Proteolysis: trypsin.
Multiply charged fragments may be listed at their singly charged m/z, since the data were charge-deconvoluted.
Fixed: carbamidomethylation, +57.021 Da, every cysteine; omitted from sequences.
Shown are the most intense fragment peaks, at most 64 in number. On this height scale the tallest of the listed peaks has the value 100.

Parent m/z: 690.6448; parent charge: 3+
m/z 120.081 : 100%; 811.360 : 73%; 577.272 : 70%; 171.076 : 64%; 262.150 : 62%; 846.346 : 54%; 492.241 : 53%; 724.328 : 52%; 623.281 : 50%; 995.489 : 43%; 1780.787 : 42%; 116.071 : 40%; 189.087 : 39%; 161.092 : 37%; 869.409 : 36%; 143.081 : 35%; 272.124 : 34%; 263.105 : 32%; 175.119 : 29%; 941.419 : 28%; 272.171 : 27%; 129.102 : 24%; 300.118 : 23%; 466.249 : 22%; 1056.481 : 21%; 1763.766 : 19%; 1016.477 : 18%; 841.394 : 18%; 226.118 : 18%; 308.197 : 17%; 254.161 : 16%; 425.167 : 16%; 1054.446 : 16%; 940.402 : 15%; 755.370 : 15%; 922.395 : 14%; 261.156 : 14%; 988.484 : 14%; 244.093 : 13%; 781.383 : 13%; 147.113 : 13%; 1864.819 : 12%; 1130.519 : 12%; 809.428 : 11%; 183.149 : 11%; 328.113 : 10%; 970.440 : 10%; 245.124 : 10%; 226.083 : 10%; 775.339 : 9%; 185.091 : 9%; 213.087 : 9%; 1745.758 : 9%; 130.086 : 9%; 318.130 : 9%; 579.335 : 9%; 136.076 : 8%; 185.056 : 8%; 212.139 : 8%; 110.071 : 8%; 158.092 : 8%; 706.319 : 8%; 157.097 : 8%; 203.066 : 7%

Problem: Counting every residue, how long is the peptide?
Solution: Length: 18 residues.

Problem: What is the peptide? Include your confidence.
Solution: STTPRPDNFNESTMTESR [0.99]

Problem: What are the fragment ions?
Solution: 120.081 = Imm-F, 158.092 = y(1)-NH3, 161.092 = a(2), 171.076 = b(2)-H2O, 175.119 = y(1), 185.091 = internal-PD-CO, 189.087 = b(2), 213.087 = internal-PD, 226.083 = internal-NE-H2O, 244.093 = internal-NE, 245.124 = y(2)-NH3, 254.161 = internal-PR, 262.150 = y(2), 272.124 = b(3)-H2O, 300.118 = internal-EST-H2O, 318.130 = internal-EST, 492.241 = y(4), 623.281 = y(5), 706.319 = y(6)-H2O, 724.328 = y(6), 755.370 = b(7), 811.360 = y(7), 869.409 = b(8), 922.395 = y(8)-H2O, 940.402 = y(8), 941.419 = y(16)++, 988.484 = a(9), 1016.477 = b(9), 1054.446 = y(9), 1130.519 = b(10), 1763.766 = y(15)-NH3, 1780.787 = y(15), 1864.819 = y(16)-NH3